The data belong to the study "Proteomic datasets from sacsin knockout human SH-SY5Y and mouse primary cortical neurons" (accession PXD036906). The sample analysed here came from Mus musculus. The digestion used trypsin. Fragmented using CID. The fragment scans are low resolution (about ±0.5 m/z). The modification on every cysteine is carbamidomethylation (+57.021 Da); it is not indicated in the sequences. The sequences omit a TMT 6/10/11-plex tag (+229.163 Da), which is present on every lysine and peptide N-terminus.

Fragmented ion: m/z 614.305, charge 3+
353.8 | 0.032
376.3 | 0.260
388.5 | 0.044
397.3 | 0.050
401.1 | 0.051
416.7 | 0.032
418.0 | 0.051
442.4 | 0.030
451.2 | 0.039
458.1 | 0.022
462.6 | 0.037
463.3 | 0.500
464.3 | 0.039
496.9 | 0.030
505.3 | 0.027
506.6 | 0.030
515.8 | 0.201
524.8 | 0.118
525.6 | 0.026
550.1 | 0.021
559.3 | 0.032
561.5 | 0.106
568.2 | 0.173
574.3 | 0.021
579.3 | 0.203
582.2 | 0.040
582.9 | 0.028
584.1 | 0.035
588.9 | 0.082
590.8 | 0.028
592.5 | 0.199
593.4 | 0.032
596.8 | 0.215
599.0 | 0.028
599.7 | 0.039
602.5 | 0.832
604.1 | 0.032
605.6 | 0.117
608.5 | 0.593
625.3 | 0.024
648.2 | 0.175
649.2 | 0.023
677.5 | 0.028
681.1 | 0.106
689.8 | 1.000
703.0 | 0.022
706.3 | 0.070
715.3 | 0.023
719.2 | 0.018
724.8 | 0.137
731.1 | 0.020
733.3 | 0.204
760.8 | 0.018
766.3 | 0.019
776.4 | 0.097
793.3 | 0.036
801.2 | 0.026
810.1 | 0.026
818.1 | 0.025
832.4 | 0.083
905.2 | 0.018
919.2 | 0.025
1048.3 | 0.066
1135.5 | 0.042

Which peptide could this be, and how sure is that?
EMASPSSESNESK
How sure: firm, 99%

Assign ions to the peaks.
689.8 (b11^2+); 608.5 (precursor-H2O^3+); 463.3 (y2); 376.3 (y1); 515.8 (b8-H2O^2+); 592.5 (y3); 648.2 (b4); 568.2 (b9^2+); 724.8 (b12-H2O^2+ or b12-NH3^2+); 524.8 (b8^2+); 561.5 (b3); 681.1 (b11-H2O^2+); 776.4 (y5-NH3); 832.4 (b6); 706.3 (y4); 1135.5 (b9); 464.3 (y2 13C); 793.3 (y5); 593.4 (y3 13C); 505.3 (y7^2+); 649.2 (b4 13C)

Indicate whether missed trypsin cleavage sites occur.
Zero missed sites.

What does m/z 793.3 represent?
m/z 793.3 is identified as y5, representing the last 5 residues (SNESK), charge 1+.